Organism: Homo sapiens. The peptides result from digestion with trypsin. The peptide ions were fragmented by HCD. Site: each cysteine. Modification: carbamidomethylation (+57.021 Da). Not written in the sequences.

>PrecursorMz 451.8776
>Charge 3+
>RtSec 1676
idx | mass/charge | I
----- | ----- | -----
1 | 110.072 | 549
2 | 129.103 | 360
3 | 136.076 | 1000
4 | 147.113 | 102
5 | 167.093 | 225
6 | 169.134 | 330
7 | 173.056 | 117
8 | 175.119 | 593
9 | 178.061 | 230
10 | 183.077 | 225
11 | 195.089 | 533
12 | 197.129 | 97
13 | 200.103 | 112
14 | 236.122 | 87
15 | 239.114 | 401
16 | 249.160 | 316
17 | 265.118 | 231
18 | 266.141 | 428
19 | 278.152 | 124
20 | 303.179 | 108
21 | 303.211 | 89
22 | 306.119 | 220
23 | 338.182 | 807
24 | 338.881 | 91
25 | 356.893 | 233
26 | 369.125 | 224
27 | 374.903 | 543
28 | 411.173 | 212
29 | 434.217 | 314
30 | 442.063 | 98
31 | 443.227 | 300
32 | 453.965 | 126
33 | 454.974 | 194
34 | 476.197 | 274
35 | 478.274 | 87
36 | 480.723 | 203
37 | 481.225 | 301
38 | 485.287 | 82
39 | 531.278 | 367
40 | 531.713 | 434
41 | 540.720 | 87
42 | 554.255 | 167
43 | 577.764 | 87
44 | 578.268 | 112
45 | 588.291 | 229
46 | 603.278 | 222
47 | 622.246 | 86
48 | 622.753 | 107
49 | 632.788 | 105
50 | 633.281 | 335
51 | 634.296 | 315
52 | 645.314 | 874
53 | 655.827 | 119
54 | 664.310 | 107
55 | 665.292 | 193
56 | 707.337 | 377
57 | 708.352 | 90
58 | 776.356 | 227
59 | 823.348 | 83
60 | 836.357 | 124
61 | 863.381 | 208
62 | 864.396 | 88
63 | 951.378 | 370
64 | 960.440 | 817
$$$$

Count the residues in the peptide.
Number of residues: 13.

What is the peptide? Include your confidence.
{"AQGHPSMGGPMQR": "99%"}

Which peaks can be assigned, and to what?
| m/z | ion |
|---|---|
| 175.12 | y1+ |
| 303.18 | y2+ |
| 434.22 | y3+ |
| 266.14 | y4++ |
| 588.29 | y5+ |
| 645.31 | y6+ |
| 776.36 | y7+ |
| 863.38 | y8+ |
| 960.44 | y9+ |
| 480.72 | y9++ |
| 577.76 | y11++ |
| 200.10 | b2+ |
| 578.27 | b6+ |
| 823.35 | b9+ |
| 632.79 | y12-H2O++ |
| 633.28 | y12-NH3++ |
| 183.08 | b2-NH3+ |
| 239.11 | b3-H2O+ |
| 110.07 | immonium H |

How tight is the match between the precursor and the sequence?
Theoretical m/z = 451.8765, thus error = +2.4 ppm.